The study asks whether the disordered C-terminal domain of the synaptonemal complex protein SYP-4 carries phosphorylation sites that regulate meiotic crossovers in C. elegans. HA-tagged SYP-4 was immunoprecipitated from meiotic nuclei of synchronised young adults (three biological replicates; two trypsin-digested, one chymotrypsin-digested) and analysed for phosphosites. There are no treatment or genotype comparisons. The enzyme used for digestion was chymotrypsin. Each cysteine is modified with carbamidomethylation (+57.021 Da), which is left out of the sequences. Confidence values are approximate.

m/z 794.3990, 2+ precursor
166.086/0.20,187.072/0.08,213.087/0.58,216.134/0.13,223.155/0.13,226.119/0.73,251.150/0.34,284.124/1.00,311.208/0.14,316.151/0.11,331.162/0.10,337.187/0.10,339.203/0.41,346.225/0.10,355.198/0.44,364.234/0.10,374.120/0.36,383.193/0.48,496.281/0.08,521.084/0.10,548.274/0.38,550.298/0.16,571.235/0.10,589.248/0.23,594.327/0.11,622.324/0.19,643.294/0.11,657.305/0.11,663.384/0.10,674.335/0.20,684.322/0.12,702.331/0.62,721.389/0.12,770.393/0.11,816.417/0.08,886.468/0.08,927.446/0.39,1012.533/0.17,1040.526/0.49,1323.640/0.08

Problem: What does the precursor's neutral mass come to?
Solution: 1586.783 Da, which is the difference m/z − 1.00728 multiplied by 2.

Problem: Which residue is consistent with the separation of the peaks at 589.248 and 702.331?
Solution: A gap of 113.083 fits leucine or isoleucine (L/I), residue mass 113.084.

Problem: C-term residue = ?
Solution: Phenylalanine, F.

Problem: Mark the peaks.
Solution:
ion	m/z
internal PDA	284.12
b6	702.33
b9	1040.53
internal PDAV	383.19
internal IPQ	339.20
b8	927.45
y5	548.27
internal DEE	374.12
b5	589.25
y1	166.09
a6	674.34
internal PQIPDA	622.32
a9	1012.53
b2	216.13
b6-H2O	684.32
b5-H2O	571.24
b3	331.16
b12	1323.64
y8	886.47

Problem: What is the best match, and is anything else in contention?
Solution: SKDEEIPQIPDAVF - 99%

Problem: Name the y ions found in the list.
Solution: y1, y5 and y8.

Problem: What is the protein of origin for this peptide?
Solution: Ribosome biogenesis protein WDR12 homolog (wdr-12, P91343), residues 27 to 40.

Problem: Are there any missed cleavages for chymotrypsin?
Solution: Zero missed sites.

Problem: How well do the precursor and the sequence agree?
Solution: A theoretical m/z of 794.3987 puts the error at +0.4 ppm.